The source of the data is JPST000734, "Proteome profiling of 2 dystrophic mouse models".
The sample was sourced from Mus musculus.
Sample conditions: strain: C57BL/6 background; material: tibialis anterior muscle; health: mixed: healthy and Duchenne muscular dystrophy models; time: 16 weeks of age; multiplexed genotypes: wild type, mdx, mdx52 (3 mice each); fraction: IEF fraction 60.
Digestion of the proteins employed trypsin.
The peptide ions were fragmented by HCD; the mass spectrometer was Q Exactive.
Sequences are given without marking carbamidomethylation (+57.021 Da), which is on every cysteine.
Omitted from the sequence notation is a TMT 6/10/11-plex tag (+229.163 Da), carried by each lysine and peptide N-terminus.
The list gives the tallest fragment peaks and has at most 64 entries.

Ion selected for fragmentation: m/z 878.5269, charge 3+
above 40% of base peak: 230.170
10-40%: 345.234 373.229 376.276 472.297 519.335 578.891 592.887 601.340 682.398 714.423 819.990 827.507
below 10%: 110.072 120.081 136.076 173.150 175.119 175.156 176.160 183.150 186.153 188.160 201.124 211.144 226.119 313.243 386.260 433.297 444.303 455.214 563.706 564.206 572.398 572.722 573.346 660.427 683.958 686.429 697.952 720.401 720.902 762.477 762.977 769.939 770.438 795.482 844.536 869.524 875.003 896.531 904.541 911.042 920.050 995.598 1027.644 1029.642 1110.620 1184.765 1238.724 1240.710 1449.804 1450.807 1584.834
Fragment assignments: y1 +K = 376.276, y2 +E[+14.0157] = 519.335, y3 +Y = 682.398, y4 +I = 795.482, y5 +T = 896.531, y6 +V = 995.598, y7 +D = 1110.620, y10 +PIE = 1449.804, b1 +E[+14.0157] = 373.229, b2 +V = 472.297, b3 +E = 601.340, b4 +L = 714.423, b5 +L = 827.507, b6 +K = 1184.765, b6++ = 592.887, b8++ +PI = 697.952, b9++ +E = 762.477, b10++ +D = 819.990, b11++ +V = 869.524, b12++ +T = 920.050, b12-H2O++ = 911.042, a1 = 345.234, a2 = 444.303, a3 = 573.346, a4 = 686.429, int(PI-CO) = 183.150, int(VT) = 201.124, int(PI) = 211.144, int(PIED) = 455.214, imm Y = 136.076, cleaved tag = 230.170, b9++ M+1 = 762.977, y10 M+1 = 1450.807
Assignment: E[+14.0157]VELLKPIEDVTIYE[+14.0157]K
Confidence: fairly high, 90%
Precursor error: +1.6 ppm
Explained intensity: 77%
Backbone bonds with an ion: 14 of 15
Species: Mus musculus
Observed mass: 2632.559 Da